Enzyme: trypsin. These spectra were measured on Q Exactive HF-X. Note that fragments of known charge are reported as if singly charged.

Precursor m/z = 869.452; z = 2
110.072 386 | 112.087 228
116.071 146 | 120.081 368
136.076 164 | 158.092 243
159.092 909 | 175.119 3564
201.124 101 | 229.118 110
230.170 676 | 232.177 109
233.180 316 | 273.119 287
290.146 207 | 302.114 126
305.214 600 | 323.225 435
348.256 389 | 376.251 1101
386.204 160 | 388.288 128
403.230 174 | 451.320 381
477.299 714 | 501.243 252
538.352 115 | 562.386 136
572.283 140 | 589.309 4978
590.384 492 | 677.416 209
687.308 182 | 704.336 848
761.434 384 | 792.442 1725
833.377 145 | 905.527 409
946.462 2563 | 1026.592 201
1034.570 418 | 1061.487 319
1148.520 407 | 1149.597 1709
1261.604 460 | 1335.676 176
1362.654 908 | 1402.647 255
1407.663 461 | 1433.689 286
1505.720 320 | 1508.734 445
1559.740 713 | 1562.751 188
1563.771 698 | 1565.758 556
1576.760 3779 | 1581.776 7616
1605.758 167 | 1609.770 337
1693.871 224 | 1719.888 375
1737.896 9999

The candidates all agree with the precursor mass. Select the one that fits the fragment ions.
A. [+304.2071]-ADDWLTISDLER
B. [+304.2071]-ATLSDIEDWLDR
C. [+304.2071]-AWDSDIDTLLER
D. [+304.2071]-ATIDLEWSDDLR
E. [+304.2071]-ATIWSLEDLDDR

B. b and y ion matches: 4 for A, 20 for B, 4 for C, 10 for D and 9 for E.

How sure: 99%
Peak assignments: immonium R-NH3 112.087, y1-NH3 158.092, immonium W 159.092, y1 175.119, int(LS) 201.124, int(DI) 229.118, y2-NH3 273.119, y2 290.146, int(DW) 302.114, tag ion 305.214, a1 348.256, b1 376.251, y3-NH3 386.204, y3 403.230, b2 477.299, a3 562.386, y4-NH3 572.283, y4 589.309, b3 590.384, b4 677.416, y5-NH3 687.308, y5 704.336, b5 792.442, y6 833.377, b6 905.527, y7 946.462, b7 1034.570, y8 1061.487, y9 1148.520, b8 1149.597, y10 1261.604, b9 1335.676, y11 1362.654, p 1737.896